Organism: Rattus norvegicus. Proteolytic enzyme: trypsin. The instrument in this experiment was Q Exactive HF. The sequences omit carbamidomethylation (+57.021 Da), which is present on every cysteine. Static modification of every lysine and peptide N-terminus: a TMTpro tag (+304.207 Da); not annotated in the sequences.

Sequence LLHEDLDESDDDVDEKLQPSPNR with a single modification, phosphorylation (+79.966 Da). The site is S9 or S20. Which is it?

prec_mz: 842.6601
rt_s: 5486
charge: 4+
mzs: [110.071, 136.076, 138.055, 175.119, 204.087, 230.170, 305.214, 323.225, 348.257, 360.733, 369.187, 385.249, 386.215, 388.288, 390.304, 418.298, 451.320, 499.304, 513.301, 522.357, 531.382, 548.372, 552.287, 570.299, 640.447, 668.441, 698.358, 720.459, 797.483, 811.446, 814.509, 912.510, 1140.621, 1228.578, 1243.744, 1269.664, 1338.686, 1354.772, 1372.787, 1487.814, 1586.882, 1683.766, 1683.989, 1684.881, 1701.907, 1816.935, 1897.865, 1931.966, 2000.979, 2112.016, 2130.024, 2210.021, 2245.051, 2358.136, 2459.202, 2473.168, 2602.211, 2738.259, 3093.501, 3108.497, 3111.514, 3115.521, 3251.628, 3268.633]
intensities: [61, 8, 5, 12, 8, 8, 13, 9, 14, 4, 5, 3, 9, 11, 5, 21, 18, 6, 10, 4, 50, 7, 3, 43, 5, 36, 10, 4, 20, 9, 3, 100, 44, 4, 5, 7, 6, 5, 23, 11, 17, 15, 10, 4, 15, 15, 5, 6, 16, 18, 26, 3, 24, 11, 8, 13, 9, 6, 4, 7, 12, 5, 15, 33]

On the basis of y5 at 570.299, y9 at 1372.787 and y11 at 1586.882, the site that fits is S9, not S20. S9 carries the modification: LLHEDLDES(ph)DDDVDEKLQPSPNR.

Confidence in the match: 0.99
Marked peaks: 175.119 is y1, 386.215 is y3, 570.299 is y5, 698.358 is y6, 811.446 is y7, 1243.744 is y8, 1372.787 is y9, 1487.814 is y10, 1586.882 is y11, 1701.907 is y12, 1816.935 is y13, 1931.966 is y14, 418.298 is b1, 531.382 is b2, 668.441 is b3, 797.483 is b4, 912.510 is b5, 513.301 is b6++, 1140.621 is b7, 1269.664 is b8, 369.187 is y3-NH3, 552.287 is y5-H2O, 1354.772 is y9-H2O, 1684.881 is y12-NH3, 2000.979 is y15-H3PO4, 2130.024 is y16-H3PO4, 2245.051 is y17-H3PO4, 2358.136 is y18-H3PO4, 2473.168 is y19-H3PO4, 2602.211 is y20-H3PO4, 1338.686 is b9-H3PO4, 1683.766 is b12-H3PO4, 1897.865 is b14-H3PO4, 2459.202 is b16-H3PO4, 390.304 is a1, 640.447 is a3, 110.071 is imm. H, 305.214 is intact tag